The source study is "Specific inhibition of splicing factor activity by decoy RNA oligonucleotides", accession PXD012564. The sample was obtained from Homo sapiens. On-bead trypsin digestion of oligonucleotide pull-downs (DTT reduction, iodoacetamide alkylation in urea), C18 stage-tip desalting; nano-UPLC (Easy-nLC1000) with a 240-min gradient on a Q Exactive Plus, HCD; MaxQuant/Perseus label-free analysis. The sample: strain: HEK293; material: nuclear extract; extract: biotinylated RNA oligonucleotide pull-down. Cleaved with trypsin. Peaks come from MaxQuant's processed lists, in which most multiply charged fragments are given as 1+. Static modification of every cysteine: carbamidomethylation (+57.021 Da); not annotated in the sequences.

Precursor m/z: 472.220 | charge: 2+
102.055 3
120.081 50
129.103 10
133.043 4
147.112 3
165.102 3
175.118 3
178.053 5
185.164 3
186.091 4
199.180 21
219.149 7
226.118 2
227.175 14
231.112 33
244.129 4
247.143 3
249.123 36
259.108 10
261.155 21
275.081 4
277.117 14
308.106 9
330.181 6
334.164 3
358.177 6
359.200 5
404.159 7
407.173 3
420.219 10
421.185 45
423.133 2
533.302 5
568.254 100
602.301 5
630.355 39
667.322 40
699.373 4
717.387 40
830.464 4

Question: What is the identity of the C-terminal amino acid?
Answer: K, lysine.

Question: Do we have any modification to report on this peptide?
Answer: No.

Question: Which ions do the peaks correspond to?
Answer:
y4 568.254
imm. F 120.081
y3 421.185
y5 667.322
a2 249.123
y2 261.155
b2 277.117
y1-H2O 129.103
b2-H2O 259.108
int. FC 308.106
y3-NH3 404.159
int. FV-CO 219.149
b3-H2O 358.177
int. CN 275.081
imm. C(cam) 133.043
y2-NH3 244.129
y1 147.112
int. FV 247.143
y5++ 334.164
a1 102.055
int. VFC 407.173

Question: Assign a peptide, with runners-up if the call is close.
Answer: EFVFCNK
How sure: confident, 99%

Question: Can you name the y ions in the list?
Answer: y1, y2, y3, y4 and y5.

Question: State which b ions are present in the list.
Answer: b2.